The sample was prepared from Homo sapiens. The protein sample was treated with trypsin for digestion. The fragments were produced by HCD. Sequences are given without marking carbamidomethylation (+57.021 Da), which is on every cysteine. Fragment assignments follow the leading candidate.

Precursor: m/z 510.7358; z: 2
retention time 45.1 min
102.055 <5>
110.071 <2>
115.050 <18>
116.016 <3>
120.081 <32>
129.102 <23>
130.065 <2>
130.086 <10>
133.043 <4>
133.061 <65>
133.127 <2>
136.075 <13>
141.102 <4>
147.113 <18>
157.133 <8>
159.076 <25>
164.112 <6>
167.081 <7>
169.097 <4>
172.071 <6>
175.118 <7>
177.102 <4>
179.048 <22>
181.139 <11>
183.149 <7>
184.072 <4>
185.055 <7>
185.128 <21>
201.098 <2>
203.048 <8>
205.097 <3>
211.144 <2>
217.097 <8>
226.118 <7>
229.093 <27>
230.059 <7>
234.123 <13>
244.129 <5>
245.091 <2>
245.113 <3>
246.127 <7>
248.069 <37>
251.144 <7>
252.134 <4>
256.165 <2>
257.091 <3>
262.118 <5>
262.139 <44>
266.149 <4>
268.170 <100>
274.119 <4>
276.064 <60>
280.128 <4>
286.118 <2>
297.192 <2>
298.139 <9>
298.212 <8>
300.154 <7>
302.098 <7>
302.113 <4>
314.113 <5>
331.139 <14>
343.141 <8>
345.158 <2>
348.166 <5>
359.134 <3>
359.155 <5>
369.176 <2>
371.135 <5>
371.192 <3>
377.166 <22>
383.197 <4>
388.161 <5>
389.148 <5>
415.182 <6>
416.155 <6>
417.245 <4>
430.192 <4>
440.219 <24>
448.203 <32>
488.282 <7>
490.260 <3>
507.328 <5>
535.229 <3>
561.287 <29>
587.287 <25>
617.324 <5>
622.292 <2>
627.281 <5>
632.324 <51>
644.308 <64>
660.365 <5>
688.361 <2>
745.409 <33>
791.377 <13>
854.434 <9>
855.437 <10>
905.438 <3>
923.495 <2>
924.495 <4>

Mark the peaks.
| m/z | ion |
|---|---|
| 147.113 | y1 |
| 262.139 | y2 |
| 377.166 | y3 |
| 448.203 | y4 |
| 561.287 | y5 |
| 632.324 | y6 |
| 745.409 | y7 |
| 905.438 | y8 |
| 276.064 | b2 |
| 389.148 | b3 |
| 644.308 | b6 |
| 129.102 | y1-H2O |
| 130.086 | y1-NH3 |
| 244.129 | y2-H2O |
| 245.113 | y2-NH3 |
| 359.155 | y3-H2O |
| 430.192 | y4-H2O |
| 371.135 | b3-H2O |
| 627.281 | b6-NH3 |
| 248.069 | a2 |
| 256.165 | internal ALA |
| 298.212 | internal LAL |
| 300.154 | internal LAD |
| 302.098 | internal ADD |
| 345.158 | internal CLA |
| 371.192 | internal ALAD |
| 415.182 | internal LADD |
| 133.043 | Imm-C(cam) |

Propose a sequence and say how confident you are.
N(+0.98)CLALADDK
Certainty: 0.99
Other contenders: none close

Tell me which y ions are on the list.
y1, y2, y3, y4, y5, y6, y7 and y8.